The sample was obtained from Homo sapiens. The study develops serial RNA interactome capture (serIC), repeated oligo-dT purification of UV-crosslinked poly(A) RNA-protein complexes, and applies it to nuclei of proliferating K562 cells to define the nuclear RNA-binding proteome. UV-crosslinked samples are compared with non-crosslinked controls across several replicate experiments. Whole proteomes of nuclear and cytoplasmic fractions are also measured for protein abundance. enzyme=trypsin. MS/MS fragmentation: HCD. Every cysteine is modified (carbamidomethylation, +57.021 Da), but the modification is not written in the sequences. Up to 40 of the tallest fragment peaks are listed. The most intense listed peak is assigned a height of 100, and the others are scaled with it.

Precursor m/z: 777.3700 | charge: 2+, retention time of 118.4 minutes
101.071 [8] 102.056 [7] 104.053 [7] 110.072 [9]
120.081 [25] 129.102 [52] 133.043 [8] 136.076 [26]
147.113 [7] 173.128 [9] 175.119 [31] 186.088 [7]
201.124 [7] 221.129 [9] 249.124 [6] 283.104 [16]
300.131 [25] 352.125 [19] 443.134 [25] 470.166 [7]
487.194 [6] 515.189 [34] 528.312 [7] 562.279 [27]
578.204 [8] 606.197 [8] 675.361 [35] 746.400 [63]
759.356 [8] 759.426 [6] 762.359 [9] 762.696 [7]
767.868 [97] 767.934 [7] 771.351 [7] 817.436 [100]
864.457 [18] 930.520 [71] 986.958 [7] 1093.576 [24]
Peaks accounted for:
175.119  y1+
562.279  y4+
675.361  y5+
746.400  y6+
817.436  y7+
930.520  y8+
1093.576  y9+
186.088  b2+
300.131  b3+
283.104  b3-NH3+
443.134  b4-NH3+
606.197  b5-NH3+
101.071  a1+
767.868  precursor-H2O++
133.043  imm. C(cam)
136.076  imm. Y
Assignment: QGNCYLAALNCLR as its M+1 isotope, 90%
Mods: only the fixed ones | Elemental formula: C64H105N21O20S2 | Backbone bonds with an ion: 9 of 12 | Neutral mass: 1552.725 Da (M+1 peak)